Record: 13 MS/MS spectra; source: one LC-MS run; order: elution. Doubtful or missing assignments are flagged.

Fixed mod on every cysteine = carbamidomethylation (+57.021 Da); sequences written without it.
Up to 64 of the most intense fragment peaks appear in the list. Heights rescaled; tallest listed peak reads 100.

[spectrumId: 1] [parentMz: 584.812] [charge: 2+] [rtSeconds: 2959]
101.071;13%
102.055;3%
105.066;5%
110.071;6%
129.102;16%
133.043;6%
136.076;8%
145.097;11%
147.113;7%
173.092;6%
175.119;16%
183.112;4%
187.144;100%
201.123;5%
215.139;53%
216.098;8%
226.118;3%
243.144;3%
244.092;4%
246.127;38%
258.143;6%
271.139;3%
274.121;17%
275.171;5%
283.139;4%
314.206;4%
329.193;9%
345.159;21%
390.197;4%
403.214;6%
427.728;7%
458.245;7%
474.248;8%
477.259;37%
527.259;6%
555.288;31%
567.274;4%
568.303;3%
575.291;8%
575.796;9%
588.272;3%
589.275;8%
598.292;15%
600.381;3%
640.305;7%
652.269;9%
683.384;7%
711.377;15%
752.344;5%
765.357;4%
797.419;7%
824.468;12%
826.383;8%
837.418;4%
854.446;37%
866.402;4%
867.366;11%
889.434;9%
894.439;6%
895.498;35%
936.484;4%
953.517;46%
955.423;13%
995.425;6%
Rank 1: CLALIAHDQK (confident)
Modifications: only the fixed ones | Formula: C50H85N15O15S | Calculated monoisotopic mass: 1167.6070 Da | Measured neutral mass: 1167.609 Da | Order not fixed by the main ion series: C1-L2
Peak identities: a2 at 246.127, y8 at 895.498, b3 at 345.159, b2 at 274.121, y1-H2O at 129.102, y5 at 598.292, y6 at 711.377, immonium Q at 101.071, y7 at 824.468, b4 at 458.245, y1 at 147.113, y2-NH3 at 258.143, a1 at 133.043, immonium H at 110.071, y4 at 527.259, b8 at 894.439, y2 at 275.171, y3 at 390.197
Likely interfering peptide: TAQDYDAPMR, charge 2, m/z 584.26; its peaks: b2 at 173.092, y1 at 175.119, y3 at 403.214, y4 at 474.248, y5 at 589.275, y6 at 752.344, y7 at 867.366, y8 at 995.425

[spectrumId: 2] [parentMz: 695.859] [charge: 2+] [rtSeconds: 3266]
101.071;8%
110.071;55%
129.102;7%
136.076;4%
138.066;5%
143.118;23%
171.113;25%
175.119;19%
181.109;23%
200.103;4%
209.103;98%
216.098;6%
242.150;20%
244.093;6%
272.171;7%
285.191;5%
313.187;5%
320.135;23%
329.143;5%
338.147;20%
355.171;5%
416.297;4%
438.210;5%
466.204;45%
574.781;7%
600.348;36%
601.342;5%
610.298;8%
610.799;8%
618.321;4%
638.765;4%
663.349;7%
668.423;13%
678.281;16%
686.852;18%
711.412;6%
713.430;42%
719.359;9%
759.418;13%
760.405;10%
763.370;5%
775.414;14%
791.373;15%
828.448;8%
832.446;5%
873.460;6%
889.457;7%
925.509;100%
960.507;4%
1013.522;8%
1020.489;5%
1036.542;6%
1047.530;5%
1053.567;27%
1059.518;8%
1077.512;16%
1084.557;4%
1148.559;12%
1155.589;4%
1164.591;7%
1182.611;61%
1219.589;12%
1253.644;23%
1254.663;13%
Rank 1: HAEQPDIPGASIR (confident)
Modifications: none | Formula: C59H95N19O20 | Calculated monoisotopic mass: 1389.7001 Da | Measured neutral mass: 1389.703 Da | Order not fixed by the main ion series: P5-D6, P8-I12
Peak identities: y9 at 925.509, b2 at 209.103, y11 at 1182.611, immonium H at 110.071, b4 at 466.204, y7 at 713.430, y6 at 600.348, y10 at 1053.567, a2 at 181.109, b3-H2O at 320.135, y12 at 1253.644, b3 at 338.147, y1 at 175.119, parent-H2O++ at 686.852, b6 at 678.281, b7 at 791.373, immonium Q at 101.071, y11-H2O at 1164.591, internal GAS at 216.098, y10-NH3 at 1036.542, a4 at 438.210, a7 at 763.370, internal AEQ at 329.143, y12-H2O++ at 618.321
Likely interfering peptide: AVAAGM(ox)NPMDLKR, charge 2, m/z 695.35; its peaks: b2 at 171.113, b3 at 242.150, b4 at 313.187, y3 at 416.297, y6 at 759.418, y7 at 873.460, y9 at 1077.512, y10 at 1148.559, y11 at 1219.589

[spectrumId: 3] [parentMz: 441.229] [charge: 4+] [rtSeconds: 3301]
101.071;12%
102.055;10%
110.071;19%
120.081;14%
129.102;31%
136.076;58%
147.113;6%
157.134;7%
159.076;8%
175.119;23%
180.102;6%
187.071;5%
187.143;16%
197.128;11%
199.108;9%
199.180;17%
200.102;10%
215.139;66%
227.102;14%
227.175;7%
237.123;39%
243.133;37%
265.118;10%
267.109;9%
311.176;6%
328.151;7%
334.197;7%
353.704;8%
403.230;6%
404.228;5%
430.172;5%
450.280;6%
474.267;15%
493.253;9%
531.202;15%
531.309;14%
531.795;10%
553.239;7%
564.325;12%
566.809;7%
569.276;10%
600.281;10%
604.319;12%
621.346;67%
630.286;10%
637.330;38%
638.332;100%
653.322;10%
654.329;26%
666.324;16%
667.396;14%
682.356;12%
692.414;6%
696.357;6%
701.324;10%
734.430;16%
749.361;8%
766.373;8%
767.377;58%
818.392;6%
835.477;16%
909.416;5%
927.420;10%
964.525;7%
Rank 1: TYEHVAPETIGNFRK (confident)
Modifications: none | Formula: C79H120N22O24 | Calculated monoisotopic mass: 1760.8846 Da | Species: Rhizobium johnstonii | Measured neutral mass: 1760.887 Da | Order not fixed by the main ion series: T1-Y2, E3-V5, F13-R14
Peak identities: y5 at 621.346, immonium Y at 136.076, a2 at 237.123, y1-H2O at 129.102, immonium H at 110.071, y6 at 734.430, y7 at 835.477, immonium F at 120.081, y4 at 564.325, y5-NH3 at 604.319, immonium E at 102.055, b6 at 701.324, b2 at 265.118, b8 at 927.420, b5 at 630.286, internal PET at 328.151, y8 at 964.525, y10++ at 566.809, y1 at 147.113, y3 at 450.280, y5++ at 311.176, b8-H2O at 909.416, internal YEH at 430.172

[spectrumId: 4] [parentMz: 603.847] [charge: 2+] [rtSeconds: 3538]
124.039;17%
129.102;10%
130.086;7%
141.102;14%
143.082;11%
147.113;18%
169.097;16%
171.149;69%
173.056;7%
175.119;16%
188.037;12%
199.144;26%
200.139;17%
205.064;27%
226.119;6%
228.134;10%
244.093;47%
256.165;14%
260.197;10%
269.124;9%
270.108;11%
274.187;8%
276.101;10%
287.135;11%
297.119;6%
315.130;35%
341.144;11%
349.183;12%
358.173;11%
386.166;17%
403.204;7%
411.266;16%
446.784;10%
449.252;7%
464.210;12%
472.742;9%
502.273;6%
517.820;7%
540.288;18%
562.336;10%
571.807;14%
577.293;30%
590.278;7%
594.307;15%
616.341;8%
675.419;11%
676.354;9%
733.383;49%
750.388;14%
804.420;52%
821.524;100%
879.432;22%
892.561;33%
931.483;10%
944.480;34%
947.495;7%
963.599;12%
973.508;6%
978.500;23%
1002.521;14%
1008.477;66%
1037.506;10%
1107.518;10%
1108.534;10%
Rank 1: GDAAAPTHILLK (possible); or GDAAAPTHLLLK (possible)
Mass alone cannot separate the I and L versions.
Measured neutral mass: 1205.679 Da
Peak identities (best match): y7 at 821.524, b3 at 244.093, b4 at 315.130, y8 at 892.561, y1 at 147.113, b5 at 386.166, y7++ at 411.266, y9 at 963.599, a4 at 287.135, a5 at 358.173, internal PTHILL at 675.419, y8++ at 446.784, y1-H2O at 129.102, internal PTHIL at 562.336, y2 at 260.197, y10++ at 517.820, b2 at 173.056, internal PTHI at 449.252, y1-NH3 at 130.086, b10 at 947.495, b4-H2O at 297.119
Likely interfering peptide: VVGM(ox)AGVLDSSR, charge 2, m/z 603.81; its peaks: y1 at 175.119, b2 at 199.144, b3 at 256.165, y3 at 349.183, b4 at 403.204, y4 at 464.210, y5 at 577.293, y7 at 733.383, y8 at 804.420, y10 at 1008.477

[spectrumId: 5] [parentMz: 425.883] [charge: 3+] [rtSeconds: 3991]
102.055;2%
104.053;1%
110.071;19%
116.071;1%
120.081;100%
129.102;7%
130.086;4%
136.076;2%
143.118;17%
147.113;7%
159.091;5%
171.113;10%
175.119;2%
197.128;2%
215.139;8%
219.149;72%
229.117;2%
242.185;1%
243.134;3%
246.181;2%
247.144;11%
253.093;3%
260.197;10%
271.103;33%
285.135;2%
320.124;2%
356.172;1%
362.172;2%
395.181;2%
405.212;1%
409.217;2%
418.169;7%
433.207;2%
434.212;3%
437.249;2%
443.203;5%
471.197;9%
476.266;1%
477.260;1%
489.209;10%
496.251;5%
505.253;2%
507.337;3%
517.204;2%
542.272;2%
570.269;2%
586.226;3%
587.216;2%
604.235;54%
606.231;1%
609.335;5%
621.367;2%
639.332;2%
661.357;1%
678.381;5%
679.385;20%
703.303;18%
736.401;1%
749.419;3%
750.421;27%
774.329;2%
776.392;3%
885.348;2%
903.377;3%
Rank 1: IEAWHYTDLK (probable)
Modifications: none | Formula: C60H86N14O17 | Calculated monoisotopic mass: 1274.6295 Da | Measured neutral mass: 1274.627 Da | Order not fixed by the main ion series: I1-E2, A3-W4, T7-D8
Peak identities: immonium H at 110.071, y2 at 260.197, a2 at 215.139, y1 at 147.113, y1-H2O at 129.102, immonium W at 159.091, y1-NH3 at 130.086, b2 at 243.134, y6 at 776.392, y5 at 639.332, immonium Y at 136.076, immonium E at 102.055, y2-H2O at 242.185, y4 at 476.266
Likely interfering peptide: FVDAFHD, charge 2, m/z 425.69; its peaks: b2 at 247.144, y2 at 271.103, b3 at 362.172, y3 at 418.169, b4 at 433.207, y4 at 489.209, y5 at 604.235, y6 at 703.303

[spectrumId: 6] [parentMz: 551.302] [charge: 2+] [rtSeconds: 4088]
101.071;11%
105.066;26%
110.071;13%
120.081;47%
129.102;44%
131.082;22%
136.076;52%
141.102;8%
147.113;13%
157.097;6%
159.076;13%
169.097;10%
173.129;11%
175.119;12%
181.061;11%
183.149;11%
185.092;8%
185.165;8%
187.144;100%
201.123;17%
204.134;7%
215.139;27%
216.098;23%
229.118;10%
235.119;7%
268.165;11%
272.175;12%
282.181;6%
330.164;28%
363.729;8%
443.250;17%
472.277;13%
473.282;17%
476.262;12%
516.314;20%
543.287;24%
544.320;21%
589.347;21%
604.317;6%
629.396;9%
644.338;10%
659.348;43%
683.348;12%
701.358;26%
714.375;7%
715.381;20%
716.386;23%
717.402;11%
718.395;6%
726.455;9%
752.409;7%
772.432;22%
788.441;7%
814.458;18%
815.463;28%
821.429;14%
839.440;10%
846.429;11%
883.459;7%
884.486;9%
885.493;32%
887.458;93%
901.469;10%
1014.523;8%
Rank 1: TLDIDAVQAR (confident)
Modifications: none | Formula: C46H80N14O17 | Calculated monoisotopic mass: 1100.5826 Da | Measured neutral mass: 1100.589 Da | Order not fixed by the main ion series: T1-L2, V7-A9
Peak identities: a2 at 187.144, y8 at 887.458, y6 at 659.348, b3 at 330.164, b2 at 215.139, y7 at 772.432, y5 at 544.320, y4 at 473.282, b4 at 443.250, y1 at 175.119, immonium Q at 101.071
Likely interfering peptide: HPLQLYSLGTPNGQK, charge 3, m/z 551.63; its peaks: y1 at 147.113, b2 at 235.119, b4 at 476.262, y5 at 543.287, b5 at 589.347, y6 at 644.338, y7 at 701.358, b6 at 752.409, b7 at 839.440, y9 at 901.469

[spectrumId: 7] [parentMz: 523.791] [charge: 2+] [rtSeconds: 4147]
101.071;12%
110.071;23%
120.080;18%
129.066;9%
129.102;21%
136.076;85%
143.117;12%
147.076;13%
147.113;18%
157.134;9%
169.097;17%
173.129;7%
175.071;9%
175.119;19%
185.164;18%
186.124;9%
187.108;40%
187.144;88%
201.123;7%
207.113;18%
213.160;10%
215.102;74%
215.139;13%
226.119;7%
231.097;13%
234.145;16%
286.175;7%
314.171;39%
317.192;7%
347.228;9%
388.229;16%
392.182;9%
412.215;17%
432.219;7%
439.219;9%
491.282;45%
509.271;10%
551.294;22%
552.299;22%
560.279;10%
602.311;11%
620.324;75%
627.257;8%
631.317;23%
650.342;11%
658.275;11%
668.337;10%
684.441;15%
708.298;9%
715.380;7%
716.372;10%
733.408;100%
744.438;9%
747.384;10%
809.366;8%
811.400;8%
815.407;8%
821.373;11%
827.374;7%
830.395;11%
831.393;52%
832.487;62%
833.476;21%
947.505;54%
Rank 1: VDVLEGSLSK (confident)
Modifications: none | Formula: C45H79N11O17 | Calculated monoisotopic mass: 1045.5655 Da | Species: Rhizobium johnstonii | Measured neutral mass: 1045.567 Da | Order not fixed by the main ion series: G6-S7
Peak identities: y7 at 733.408, y6 at 620.324, b2 at 215.102, y9 at 947.505, y5 at 491.282, a2 at 187.108, b3 at 314.171, y1-H2O at 129.102, y1 at 147.113, internal VL-CO at 185.164, y2 at 234.145, y6-H2O at 602.311, internal VL at 213.160, y3 at 347.228, internal SL-CO at 173.129, a3 at 286.175, internal SL at 201.123
Likely interfering peptide: GHM(ox)DGLLSIAQAGER, charge 3, m/z 524.26; its peaks: y1 at 175.119, y4 at 432.219, y5 at 560.279, b6 at 627.257, y6 at 631.317, b8 at 827.374

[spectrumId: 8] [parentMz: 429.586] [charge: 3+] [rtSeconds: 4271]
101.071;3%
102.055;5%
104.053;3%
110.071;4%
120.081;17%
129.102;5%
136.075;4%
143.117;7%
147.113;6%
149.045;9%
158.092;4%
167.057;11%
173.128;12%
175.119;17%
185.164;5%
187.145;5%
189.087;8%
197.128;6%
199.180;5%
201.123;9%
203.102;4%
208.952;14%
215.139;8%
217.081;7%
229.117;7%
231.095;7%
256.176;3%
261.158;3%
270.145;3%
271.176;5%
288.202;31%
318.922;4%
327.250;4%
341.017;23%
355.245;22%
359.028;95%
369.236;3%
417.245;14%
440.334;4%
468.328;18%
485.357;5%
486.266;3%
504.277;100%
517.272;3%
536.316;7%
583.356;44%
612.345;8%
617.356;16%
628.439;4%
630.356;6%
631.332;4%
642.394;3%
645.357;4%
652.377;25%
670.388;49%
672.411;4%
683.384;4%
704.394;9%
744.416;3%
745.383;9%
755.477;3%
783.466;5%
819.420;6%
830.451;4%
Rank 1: RVVLDSLSEIR (confident)
Modifications: none | Formula: C55H99N17O18 | Calculated monoisotopic mass: 1285.7354 Da | Measured neutral mass: 1285.736 Da | Order not fixed by the main ion series: R1-V2
Peak identities: y4 at 504.277, b6 at 670.388, b5 at 583.356, y2 at 288.202, b6-H2O at 652.377, b3 at 355.245, b4 at 468.328, b2-NH3++ at 120.081, y1 at 175.119, y5 at 617.356, y3 at 417.245, internal SL-CO at 173.128, y6 at 704.394, internal SL at 201.123, internal SE-CO at 189.087, internal LD at 229.117, internal SE at 217.081, y7 at 819.420, b7 at 783.466, y2-NH3 at 271.176, immonium E at 102.055, a4 at 440.334, y1-NH3 at 158.092, a3 at 327.250, a7 at 755.477, y4-H2O at 486.266, a6 at 642.394, b2 at 256.176

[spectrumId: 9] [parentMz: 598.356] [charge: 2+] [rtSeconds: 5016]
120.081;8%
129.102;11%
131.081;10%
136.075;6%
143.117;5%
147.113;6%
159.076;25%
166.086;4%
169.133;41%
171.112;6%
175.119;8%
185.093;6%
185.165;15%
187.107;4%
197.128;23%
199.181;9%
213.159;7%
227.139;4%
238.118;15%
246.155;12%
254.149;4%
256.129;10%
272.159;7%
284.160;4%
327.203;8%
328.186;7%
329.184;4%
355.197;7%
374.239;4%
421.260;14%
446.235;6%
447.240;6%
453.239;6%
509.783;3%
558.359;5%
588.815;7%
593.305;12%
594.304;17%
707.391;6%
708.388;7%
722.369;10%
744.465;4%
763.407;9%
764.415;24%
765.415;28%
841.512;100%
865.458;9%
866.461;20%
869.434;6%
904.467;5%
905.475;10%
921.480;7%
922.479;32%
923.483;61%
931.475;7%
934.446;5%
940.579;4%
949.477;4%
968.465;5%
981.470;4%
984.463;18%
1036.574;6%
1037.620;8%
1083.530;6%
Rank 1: ASPVPSVAIGGLK (confident)
Modifications: none | Formula: C54H94N14O16 | Calculated monoisotopic mass: 1194.6972 Da | Measured neutral mass: 1194.697 Da | Order not fixed by the main ion series: A1-S2, S6-V7, A8-I9, G10-L12
Peak identities: y9 at 841.512, b2 at 159.076, b3-H2O at 238.118, y9++ at 421.260, y1-H2O at 129.102, a2 at 131.081, b3 at 256.129, a4 at 327.203, b4 at 355.197, y1 at 147.113, y6 at 558.359, y8 at 744.465, internal SPV at 284.160, y10 at 940.579, y4 at 374.239
Likely interfering peptide: TGLGTGLFAEAR, charge 2, m/z 596.82; its peaks: y1 at 175.119, y2 at 246.155, b3 at 272.159, b4 at 329.184, y4 at 446.235, y5 at 593.305, y7 at 763.407, y9 at 921.480

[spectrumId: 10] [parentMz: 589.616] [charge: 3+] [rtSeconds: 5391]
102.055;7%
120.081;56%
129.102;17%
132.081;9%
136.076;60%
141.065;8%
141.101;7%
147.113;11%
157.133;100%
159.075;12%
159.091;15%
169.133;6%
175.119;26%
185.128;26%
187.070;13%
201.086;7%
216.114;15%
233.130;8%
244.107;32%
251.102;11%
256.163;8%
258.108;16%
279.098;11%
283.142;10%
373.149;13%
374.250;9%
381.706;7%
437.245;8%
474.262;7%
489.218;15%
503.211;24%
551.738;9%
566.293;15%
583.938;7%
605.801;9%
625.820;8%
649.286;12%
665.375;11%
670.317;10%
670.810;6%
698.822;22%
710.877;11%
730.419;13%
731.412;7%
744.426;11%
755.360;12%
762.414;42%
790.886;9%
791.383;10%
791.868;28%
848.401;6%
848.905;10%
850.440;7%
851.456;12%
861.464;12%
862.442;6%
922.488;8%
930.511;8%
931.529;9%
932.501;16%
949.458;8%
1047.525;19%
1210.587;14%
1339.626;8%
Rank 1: AIGWEYDAMNEIAKR (probable)
Modifications: none | Formula: C78H119N21O24S | Calculated monoisotopic mass: 1765.8458 Da | Measured neutral mass: 1765.826 Da | Order not fixed by the main ion series: A1-I2, G3-W4, N10-I12, A13-K14
Peak identities: a2 at 157.133, immonium Y at 136.076, y13++ at 791.868, y1 at 175.119, b2 at 185.128, y9 at 1047.525, y8 at 932.501, immonium W at 159.091, y10 at 1210.587, y6 at 730.419, internal GWE at 373.149, y7 at 861.464, y11++ at 670.317, y10++ at 605.801, y3 at 374.250, y11 at 1339.626, immonium E at 102.055

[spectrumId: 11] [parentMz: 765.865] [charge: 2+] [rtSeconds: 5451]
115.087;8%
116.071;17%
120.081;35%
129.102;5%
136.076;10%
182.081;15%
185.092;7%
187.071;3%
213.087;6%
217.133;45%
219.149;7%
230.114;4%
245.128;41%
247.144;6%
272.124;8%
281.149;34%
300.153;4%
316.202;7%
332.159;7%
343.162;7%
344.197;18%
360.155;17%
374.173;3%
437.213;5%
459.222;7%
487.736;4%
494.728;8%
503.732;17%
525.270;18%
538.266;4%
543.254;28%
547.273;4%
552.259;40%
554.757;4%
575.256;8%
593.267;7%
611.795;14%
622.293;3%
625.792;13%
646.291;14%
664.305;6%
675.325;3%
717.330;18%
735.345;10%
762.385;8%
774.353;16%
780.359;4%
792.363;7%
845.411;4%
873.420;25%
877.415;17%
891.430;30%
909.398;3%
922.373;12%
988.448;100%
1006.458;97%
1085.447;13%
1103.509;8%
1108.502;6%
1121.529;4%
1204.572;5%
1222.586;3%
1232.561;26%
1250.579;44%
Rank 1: EPGTHAAAGVDPFVY (confident)
Modifications: none | Formula: C70H99N17O22 | Calculated monoisotopic mass: 1529.7151 Da | Measured neutral mass: 1529.715 Da | Order not fixed by the main ion series: E1-A6
Peak identities: b11-H2O at 988.448, b11 at 1006.458, internal PF-CO at 217.133, b13 at 1250.579, internal PF at 245.128, b12++ at 552.259, immonium F at 120.081, y2 at 281.149, b10 at 891.430, b12-H2O++ at 543.254, b13-H2O at 1232.561, b10-H2O at 873.420, internal PFV at 344.197, b8-H2O at 717.330, y4 at 525.270, b11++ at 503.732, internal DPF at 360.155, b9-H2O at 774.353, y1 at 182.081, b7-H2O at 646.291, b13++ at 625.792, immonium Y at 136.076, b8 at 735.345, b12 at 1103.509, b11-H2O++ at 494.728, b6-H2O at 575.256, internal GVD at 272.124, internal FV-CO at 219.149, internal VDPF at 459.222, internal DP-CO at 185.092, b9 at 792.363, internal AGVD at 343.162, b6 at 593.267, b7 at 664.305, internal DP at 213.087, internal FV at 247.144, b10-H2O++ at 437.213, a13 at 1222.586, b14++ at 675.325

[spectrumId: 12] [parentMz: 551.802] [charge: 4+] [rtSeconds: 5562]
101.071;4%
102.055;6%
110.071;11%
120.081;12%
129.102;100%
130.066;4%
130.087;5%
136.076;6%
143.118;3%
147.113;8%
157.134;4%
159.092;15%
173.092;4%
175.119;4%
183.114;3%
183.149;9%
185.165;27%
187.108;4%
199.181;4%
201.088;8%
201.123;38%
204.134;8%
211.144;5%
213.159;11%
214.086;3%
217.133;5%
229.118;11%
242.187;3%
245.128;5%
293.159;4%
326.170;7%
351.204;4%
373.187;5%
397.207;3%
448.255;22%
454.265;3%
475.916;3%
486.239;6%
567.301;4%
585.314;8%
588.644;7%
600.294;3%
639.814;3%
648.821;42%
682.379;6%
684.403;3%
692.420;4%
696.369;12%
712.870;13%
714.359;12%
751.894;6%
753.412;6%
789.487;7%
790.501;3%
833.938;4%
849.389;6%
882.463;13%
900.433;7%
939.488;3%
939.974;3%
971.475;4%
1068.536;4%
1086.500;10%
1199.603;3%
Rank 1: VILDPFQPEKEKDIEYLK (probable)
Modifications: none | Formula: C103H162N22O31 | Calculated monoisotopic mass: 2203.1776 Da | Measured neutral mass: 2203.179 Da | Order not fixed by the main ion series: V1-I2, F6-Q7, P8-L17
Peak identities: y1-H2O at 129.102, a2 at 185.165, y14++ at 882.463, immonium F at 120.081, y11++ at 696.369, b2 at 213.159, y1 at 147.113, y14+++ at 588.644, y12-NH3++ at 751.894, immonium Y at 136.076, immonium E at 102.055, y1-NH3 at 130.087, y13++ at 833.938, immonium Q at 101.071, y15++ at 939.974, y2-H2O at 242.187
Likely interfering peptide: DIKPLDAWEHPFGK, charge 3, m/z 551.62; its peaks: y2 at 204.134, b2 at 229.118, y3 at 351.204, y4 at 448.255, b4 at 454.265, y5 at 585.314, b6 at 682.379, y6 at 714.359, b7 at 753.412, y7 at 900.433, b8 at 939.488, y8 at 971.475, b9 at 1068.536, y9 at 1086.500

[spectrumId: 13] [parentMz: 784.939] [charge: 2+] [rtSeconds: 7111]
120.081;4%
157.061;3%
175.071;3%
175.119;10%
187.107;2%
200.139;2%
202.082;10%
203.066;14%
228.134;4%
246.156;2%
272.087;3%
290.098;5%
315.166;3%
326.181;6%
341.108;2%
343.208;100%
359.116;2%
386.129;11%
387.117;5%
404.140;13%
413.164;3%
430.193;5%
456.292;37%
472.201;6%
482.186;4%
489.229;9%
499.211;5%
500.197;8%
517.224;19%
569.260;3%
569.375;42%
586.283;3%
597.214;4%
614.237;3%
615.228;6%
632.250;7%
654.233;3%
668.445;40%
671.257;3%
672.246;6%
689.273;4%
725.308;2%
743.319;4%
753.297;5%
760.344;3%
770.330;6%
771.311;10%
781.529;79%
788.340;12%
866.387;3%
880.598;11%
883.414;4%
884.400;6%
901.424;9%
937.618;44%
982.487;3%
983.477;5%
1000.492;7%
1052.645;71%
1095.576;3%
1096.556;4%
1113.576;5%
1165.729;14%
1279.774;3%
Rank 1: SDSNLDGVLVLIPAR (confident)
Modifications: none | Formula: C68H117N19O23 | Calculated monoisotopic mass: 1567.8570 Da | Measured neutral mass: 1567.863 Da | Order not fixed by the main ion series: S1-D2
Peak identities: y3 at 343.208, y7 at 781.529, y10 at 1052.645, y9 at 937.618, y5 at 569.375, y6 at 668.445, y4 at 456.292, b5 at 517.224, y11 at 1165.729, b2 at 203.066, b4 at 404.140, b8 at 788.340, y8 at 880.598, b4-H2O at 386.129, b8-NH3 at 771.311, y1 at 175.119, internal SN at 202.082, b9 at 901.424, a5 at 489.229, b5-NH3 at 500.197, b6 at 632.250, b10 at 1000.492, b8-H2O at 770.330, b7-NH3 at 672.246, b9-NH3 at 884.400, b6-NH3 at 615.228, y3-NH3 at 326.181, internal DSNL at 430.193, b4-NH3 at 387.117, b11 at 1113.576, b3 at 290.098, b5-H2O at 499.211, b7 at 689.273, b9-H2O at 883.414, internal NL at 228.134, b11-NH3 at 1096.556, b11-H2O at 1095.576, b6-H2O at 614.237, a8 at 760.344, internal SNL at 315.166, y12 at 1279.774, b3-H2O at 272.087, b10-H2O at 982.487, a2 at 175.071, b7-H2O at 671.257, internal NL-CO at 200.139, y2 at 246.156

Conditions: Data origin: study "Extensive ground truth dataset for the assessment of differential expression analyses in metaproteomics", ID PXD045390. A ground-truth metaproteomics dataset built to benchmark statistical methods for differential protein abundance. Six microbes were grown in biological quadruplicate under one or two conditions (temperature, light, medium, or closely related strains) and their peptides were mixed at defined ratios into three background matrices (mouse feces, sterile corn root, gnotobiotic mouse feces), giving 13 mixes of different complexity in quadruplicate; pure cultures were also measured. The protein sample was treated with trypsin for digestion. Fragmentation by HCD; spectra measured on Orbitrap Exploris 480.